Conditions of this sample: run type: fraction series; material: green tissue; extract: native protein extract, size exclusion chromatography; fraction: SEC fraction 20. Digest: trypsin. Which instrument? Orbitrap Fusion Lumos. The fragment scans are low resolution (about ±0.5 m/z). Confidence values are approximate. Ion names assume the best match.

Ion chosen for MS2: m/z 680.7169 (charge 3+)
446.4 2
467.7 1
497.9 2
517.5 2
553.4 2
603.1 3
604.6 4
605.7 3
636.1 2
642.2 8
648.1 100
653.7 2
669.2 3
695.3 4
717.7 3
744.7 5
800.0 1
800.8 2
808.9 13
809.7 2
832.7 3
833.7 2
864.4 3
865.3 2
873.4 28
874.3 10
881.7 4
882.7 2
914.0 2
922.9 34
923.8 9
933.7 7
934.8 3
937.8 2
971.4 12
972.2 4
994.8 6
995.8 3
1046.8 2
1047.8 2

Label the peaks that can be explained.
y5 = 517.5 | y6 +S = 604.6 | y7 +L = 717.7 | y8 +D = 832.7 | y9 +T = 933.7 | y10 +L = 1046.8 | y14(2+) = 744.7 | y15(2+) +Q = 808.9 | y16(2+) +E = 873.4 | y17(2+) +V = 922.9 | y18(2+) +P = 971.4 | y18(3+) = 648.1 | b8 = 881.7 | b9 +L = 994.8 | y8 isotope = 833.7 | b8 isotope = 882.7 | y9 isotope = 934.8 | b9 isotope = 995.8

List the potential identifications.
VPVEQVTQLLTDLSAGNKK
Est. probability: 99%

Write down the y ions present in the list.
y5, y6, y7, y8, y9, y10, y14, y15, y16, y17 and y18.